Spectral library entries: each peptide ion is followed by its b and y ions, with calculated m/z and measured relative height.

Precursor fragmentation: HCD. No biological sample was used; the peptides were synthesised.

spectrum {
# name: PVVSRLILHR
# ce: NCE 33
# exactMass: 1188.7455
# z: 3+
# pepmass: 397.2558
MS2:
(175.119,21) = y1; (197.128,9) = b2; (270.169,2) = b5++; (296.197,1) = b3; (312.178,3) = y2; (425.262,6) = y3
(447.785,10) = y7++; (497.319,100) = y8++; (538.346,10) = y4; (546.854,85) = y9++; (651.430,4) = y5; (652.414,2) = b6
(878.582,2) = b8
}

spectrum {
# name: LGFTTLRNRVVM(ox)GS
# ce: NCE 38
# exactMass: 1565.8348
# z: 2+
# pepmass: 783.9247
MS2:
(106.050,20) = y1; (163.071,23) = y2; (171.113,54) = b2; (310.107,22) = y3; (318.181,46) = b3; (419.229,16) = b4
(530.307,100) = b9++; (579.841,31) = b10++; (629.375,22) = b11++; (731.403,44) = b13++; (778.388,13) = y7; (789.462,22) = b7
(903.505,18) = b8
}

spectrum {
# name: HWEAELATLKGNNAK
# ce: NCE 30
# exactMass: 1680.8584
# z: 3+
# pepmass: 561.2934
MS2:
(147.113,42) = y1; (218.150,6) = y2; (316.180,19) = y6++; (324.146,62) = b2; (327.138,4) = b5++; (372.722,9) = y7++
(383.680,11) = b6++; (419.198,14) = b7++; (423.246,24) = y8++; (446.236,6) = y4; (453.188,6) = b3; (458.764,15) = y9++
(469.722,6) = b8++; (503.257,100) = y5; (515.306,16) = y10++; (524.225,21) = b4; (579.828,9) = y11++; (615.346,25) = y12++
(618.822,4) = b11++; (631.352,76) = y6; (653.268,79) = b5; (675.844,5) = b12++; (679.867,70) = y13++; (732.865,13) = b13++
(744.436,41) = y7; (766.352,53) = b6; (772.907,91) = y14++; (837.389,44) = b7; (845.484,54) = y8; (916.521,33) = y9
(938.437,24) = b8; (1029.605,15) = y10; (1051.521,11) = b9; (1229.685,6) = y12
}

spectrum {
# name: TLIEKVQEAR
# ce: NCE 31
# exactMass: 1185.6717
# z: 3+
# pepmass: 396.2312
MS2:
(175.119,21) = y1; (215.139,47) = b2; (246.156,19) = y2; (365.714,56) = y6++; (375.199,21) = y3; (430.235,23) = y7++
(486.777,33) = y8++; (503.257,65) = y4; (543.319,2) = y9++; (602.326,100) = y5; (730.421,68) = y6; (859.463,38) = y7
}

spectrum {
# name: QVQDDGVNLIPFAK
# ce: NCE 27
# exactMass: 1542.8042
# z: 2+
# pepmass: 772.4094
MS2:
(147.113,3) = y1; (218.150,7) = y2; (228.134,10) = b2; (356.193,4) = b3; (365.218,3) = y3; (462.271,100) = y4
(471.220,1) = b4; (575.355,8) = y5; (586.247,1) = b5; (643.268,1) = b6; (658.846,2) = y12++; (688.439,3) = y6
(742.337,3) = b7; (802.482,13) = y7; (856.380,1) = b8; (901.551,3) = y8; (958.572,11) = y9; (969.464,2) = b9
(1073.599,6) = y10; (1082.548,4) = b10; (1188.626,14) = y11; (1316.684,16) = y12; (1326.669,1) = b12; (1415.753,1) = y13
}

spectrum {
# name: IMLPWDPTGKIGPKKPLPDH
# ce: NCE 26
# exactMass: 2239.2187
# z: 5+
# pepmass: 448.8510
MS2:
(156.077,53) = y1; (245.132,27) = b2; (271.104,2) = y2; (289.650,13) = y5++; (353.698,3) = y6++; (358.216,9) = b3
(368.156,26) = y3; (429.591,4) = y12+++; (455.269,4) = b4; (463.273,12) = y13+++; (466.272,2) = y8++; (494.782,4) = y9++
(495.624,100) = y14+++; (533.967,14) = y15+++; (551.324,7) = y10++; (554.985,4) = b15+++; (578.293,18) = y5; (615.372,2) = y11++
(628.344,17) = y17+++; (641.348,3) = b5; (643.883,11) = y12++; (694.406,15) = y13++; (706.388,3) = y6; (742.933,9) = y14++
(800.446,4) = y15++
}

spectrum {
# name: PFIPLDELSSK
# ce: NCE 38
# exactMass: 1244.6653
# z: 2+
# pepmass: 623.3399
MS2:
(147.113,13) = y1; (234.145,5) = y2; (245.128,100) = b2; (321.177,8) = y3; (358.213,7) = b3; (434.261,7) = y4
(444.737,5) = y8++; (563.304,9) = y5; (678.330,7) = y6; (791.415,5) = y7; (888.467,50) = y8; (1001.551,8) = y9
(1148.620,3) = y10
}

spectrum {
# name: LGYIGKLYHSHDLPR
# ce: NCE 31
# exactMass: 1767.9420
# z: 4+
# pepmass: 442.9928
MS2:
(171.113,13) = b2; (175.119,15) = y1; (272.172,13) = y2; (319.174,14) = y5++; (334.176,8) = b3; (362.690,16) = y6++
(385.256,30) = y3; (422.563,5) = y10+++; (431.220,16) = y7++; (441.570,17) = y11+++; (479.265,32) = y12+++; (500.283,18) = y4
(512.752,19) = y8++; (533.619,10) = y13+++; (552.627,51) = y14+++; (569.294,31) = y9++; (632.377,3) = b6; (633.341,13) = y10++
(637.342,16) = y5; (661.852,100) = y11++; (718.394,39) = y12++; (724.374,27) = y6; (861.433,20) = y7; (1024.496,9) = y8
(1137.580,4) = y9
}

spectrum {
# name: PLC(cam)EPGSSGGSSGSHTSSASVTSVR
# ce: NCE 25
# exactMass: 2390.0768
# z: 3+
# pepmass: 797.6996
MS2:
(175.119,3) = y1; (211.144,22) = b2; (274.187,1) = y2; (361.219,1) = y3; (371.175,26) = b3; (462.267,3) = y4
(500.217,50) = b4; (561.336,1) = y5; (566.291,4) = y11++; (597.270,2) = b5; (609.807,1) = y12++; (638.318,2) = y13++
(648.367,4) = y6; (654.292,1) = b6; (681.834,2) = y14++; (699.291,6) = b15++; (719.405,3) = y7; (725.350,1) = y15++
(741.324,2) = b7; (749.815,6) = b16++; (753.861,2) = y16++; (782.372,7) = y17++; (793.331,3) = b17++; (806.437,4) = y8
(825.888,7) = y18++; (828.356,2) = b8; (836.847,1) = b18++; (869.404,3) = y19++; (872.366,1) = b19++; (885.377,1) = b9
(893.469,7) = y9; (897.914,6) = y20++; (915.882,1) = b20++; (946.441,100) = y21++; (965.416,1) = b21++; (994.516,6) = y10
(1010.962,12) = y22++; (1015.940,1) = b22++; (1090.977,25) = y23++; (1131.575,1) = y11; (1147.519,3) = y24++; (1218.607,1) = y12
(1260.516,1) = b14; (1275.629,1) = y13; (1362.661,1) = y14
}

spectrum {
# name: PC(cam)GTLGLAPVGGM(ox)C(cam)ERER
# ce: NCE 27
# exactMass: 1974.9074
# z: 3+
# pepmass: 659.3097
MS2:
(175.119,4) = y1; (230.635,3) = y3++; (258.091,36) = b2; (315.112,9) = b3; (416.160,12) = b4; (460.263,1) = y3
(477.200,1) = y7++; (505.711,1) = y8++; (529.244,8) = b5; (586.265,2) = b6; (603.771,16) = y10++; (639.290,22) = y11++
(695.832,15) = y12++; (699.349,2) = b7; (724.343,73) = y13++; (770.387,3) = b8; (780.885,39) = y14++; (831.409,15) = y15++
(859.919,100) = y16++; (901.405,2) = b17++; (939.935,57) = y17++; (1206.535,1) = y10
}